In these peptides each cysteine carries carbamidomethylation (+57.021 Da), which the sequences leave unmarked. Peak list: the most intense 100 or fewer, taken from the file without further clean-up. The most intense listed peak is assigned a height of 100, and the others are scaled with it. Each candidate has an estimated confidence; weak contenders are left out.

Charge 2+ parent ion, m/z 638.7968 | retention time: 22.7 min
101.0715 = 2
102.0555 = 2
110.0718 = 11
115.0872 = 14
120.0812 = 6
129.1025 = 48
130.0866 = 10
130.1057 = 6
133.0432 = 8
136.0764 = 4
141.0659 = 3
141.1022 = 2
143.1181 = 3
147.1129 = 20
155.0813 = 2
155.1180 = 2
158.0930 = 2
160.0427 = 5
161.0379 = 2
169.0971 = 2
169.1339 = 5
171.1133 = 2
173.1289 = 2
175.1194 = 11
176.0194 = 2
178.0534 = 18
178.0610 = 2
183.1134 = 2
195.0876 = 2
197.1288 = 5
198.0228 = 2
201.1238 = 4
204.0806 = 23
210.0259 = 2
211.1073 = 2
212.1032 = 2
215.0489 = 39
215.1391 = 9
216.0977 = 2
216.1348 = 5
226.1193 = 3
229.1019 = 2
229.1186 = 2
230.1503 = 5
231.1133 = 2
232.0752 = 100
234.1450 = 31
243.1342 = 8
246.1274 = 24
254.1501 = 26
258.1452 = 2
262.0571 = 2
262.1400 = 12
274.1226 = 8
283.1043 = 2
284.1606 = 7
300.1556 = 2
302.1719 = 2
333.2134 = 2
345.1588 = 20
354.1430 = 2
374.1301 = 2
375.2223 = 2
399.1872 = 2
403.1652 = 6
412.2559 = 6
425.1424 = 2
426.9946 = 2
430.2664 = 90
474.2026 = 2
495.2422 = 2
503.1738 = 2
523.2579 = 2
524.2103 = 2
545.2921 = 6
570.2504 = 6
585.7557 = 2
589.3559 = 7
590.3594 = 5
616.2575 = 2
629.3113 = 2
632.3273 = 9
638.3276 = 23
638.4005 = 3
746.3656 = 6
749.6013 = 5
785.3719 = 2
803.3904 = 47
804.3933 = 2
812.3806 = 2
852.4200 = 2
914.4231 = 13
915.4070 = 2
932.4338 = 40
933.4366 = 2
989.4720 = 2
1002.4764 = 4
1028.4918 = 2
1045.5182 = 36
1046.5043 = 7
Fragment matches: 102.0555 imm E; 129.1025 y1-H2O; 130.0866 y1-NH3; 130.1057 y1-H2O 13C; 133.0432 imm C(cam); 147.1129 y1; 169.1339 internal PV-CO; 197.1288 internal PV; 204.0806 a2; 215.1391 internal LE-CO; 216.1348 y2-H2O; 232.0752 b2; 234.1450 y2; 243.1342 internal LE; 246.1274 internal CL-CO; 274.1226 internal CL; 284.1606 internal PVS; 300.1556 internal LEG; 333.2134 y3; 345.1588 b3; 374.1301 internal GNSD; 399.1872 internal SDPV; 403.1652 internal CLE; 412.2559 y4-H2O; 430.2664 y4; 474.2026 b4; 523.2579 y10^2+; 545.2921 y5; 632.3273 y6; 746.3656 y7; 785.3719 y8-H2O; 803.3904 y8; 804.3933 y8 13C; 914.4231 y9-H2O; 915.4070 y9-NH3; 932.4338 y9; 933.4366 y9 13C; 1028.4918 y10-NH3; 1045.5182 y10
Best hit: ACLEGNSDPVSK
Assignment confidence: high
Formula: C51H85N15O21S
Theoretical neutral mass: 1275.5765 Da
Precursor mass error: +2.0 ppm
Share of listed intensity explained: 68%
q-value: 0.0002
Measured neutral mass: 1275.579 Da
Stretches of unproven order: A1-C2

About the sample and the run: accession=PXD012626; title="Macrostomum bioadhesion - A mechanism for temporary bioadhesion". This sample is of Macrostomum lignano origin. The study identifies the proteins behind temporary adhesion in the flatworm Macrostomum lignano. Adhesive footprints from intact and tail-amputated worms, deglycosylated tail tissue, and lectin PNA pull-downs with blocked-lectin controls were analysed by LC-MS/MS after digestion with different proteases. The proteins had been digested by trypsin. Instrument used: Q Exactive. Fragmentation used: HCD.